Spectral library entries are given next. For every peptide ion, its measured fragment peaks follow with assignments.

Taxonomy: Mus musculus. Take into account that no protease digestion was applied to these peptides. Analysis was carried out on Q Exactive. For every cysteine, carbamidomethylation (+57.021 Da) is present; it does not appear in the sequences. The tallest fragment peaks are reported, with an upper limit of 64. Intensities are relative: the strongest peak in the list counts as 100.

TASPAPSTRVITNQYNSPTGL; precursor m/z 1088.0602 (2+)
126.055 5
129.102 9
138.055 8
159.075 5 int AS
168.065 4
169.097 4 int PA
171.113 9 y2-H2O
173.092 6 b2
185.092 9 int SP
199.107 27 int PT
204.086 9
238.118 7 int ASP-H2O
256.128 16 int ASP
260.123 5 b3
272.160 4 y3-H2O
286.139 5 int PST
290.170 10 y3
300.154 6
369.213 9 y4-H2O
387.223 100 y4
456.244 6 y5-H2O
474.256 33 y5
571.273 4 y6-NH3
588.301 6 y6
751.361 7 y7
810.308 6
859.893 12
860.384 6
878.418 5
909.477 11
968.517 8 b10
987.493 4
1033.539 8
1042.649 6
1053.612 9 a11
1070.540 6
1081.599 22 b11
1182.656 8 b12
1296.688 10 b13
1424.751 13 b14
1442.716 5
1529.764 13
1587.821 11 b15
1616.792 6
1659.851 11
1701.864 20 b16
1729.873 6 y16-H2O
1747.899 16 y16
1748.873 6
1753.857 6
1760.904 5
1761.870 6
1770.853 4
1770.879 8 b17-H2O
1788.875 7
1788.895 39 b17
1897.944 7
1915.984 11 y18
1968.975 5 b19-H2O
1984.984 10
2003.016 6 y19
2025.982 4 b20-H2O
2141.056 6
2157.045 11
Match confidence: secure, 99%